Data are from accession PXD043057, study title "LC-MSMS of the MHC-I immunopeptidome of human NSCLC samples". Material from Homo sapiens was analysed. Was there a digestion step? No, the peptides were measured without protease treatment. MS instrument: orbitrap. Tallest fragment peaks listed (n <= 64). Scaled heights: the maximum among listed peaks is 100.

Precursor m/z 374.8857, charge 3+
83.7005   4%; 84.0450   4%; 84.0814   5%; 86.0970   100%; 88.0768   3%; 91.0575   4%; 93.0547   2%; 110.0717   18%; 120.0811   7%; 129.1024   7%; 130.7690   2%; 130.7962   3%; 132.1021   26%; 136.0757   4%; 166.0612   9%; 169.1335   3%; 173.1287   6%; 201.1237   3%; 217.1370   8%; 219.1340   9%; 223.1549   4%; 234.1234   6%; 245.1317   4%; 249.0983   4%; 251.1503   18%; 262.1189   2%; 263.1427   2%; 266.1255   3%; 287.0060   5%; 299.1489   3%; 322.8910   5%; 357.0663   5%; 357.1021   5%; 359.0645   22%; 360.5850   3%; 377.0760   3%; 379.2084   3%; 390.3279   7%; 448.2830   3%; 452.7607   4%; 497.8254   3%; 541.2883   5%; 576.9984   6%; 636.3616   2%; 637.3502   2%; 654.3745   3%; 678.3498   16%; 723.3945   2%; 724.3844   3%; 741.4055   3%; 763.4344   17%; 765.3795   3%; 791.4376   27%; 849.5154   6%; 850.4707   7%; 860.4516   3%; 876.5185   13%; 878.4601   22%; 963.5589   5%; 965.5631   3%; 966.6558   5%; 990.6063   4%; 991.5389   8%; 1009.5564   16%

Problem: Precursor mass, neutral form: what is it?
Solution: 1121.635 Da, i.e. (m/z − 1.00728) × 3.

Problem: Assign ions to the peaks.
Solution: imm(L/I) = 86.0970 | b6 = 791.4376 | y1 = 132.1021 | b2 = 251.1503 | imm(H) = 110.0717 | a6 = 763.4344 | y8 = 1009.5564 | y2 = 219.1340 | b8 = 991.5389 | imm(F) = 120.0811 | int(HQKF) = 541.2883 | imm(K-NH3) = 84.0814 | a8 = 963.5589 | imm(Q-NH3) = 84.0450 | b7++ = 452.7607 | a2 = 223.1549 | y2-H2O = 201.1237 | b5 = 654.3745 | b3 = 379.2084 | int(HQ) = 266.1255 | b5-NH3 = 637.3502 | b5-H2O = 636.3616

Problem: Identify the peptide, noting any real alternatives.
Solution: IHQKFHISL, probability 99%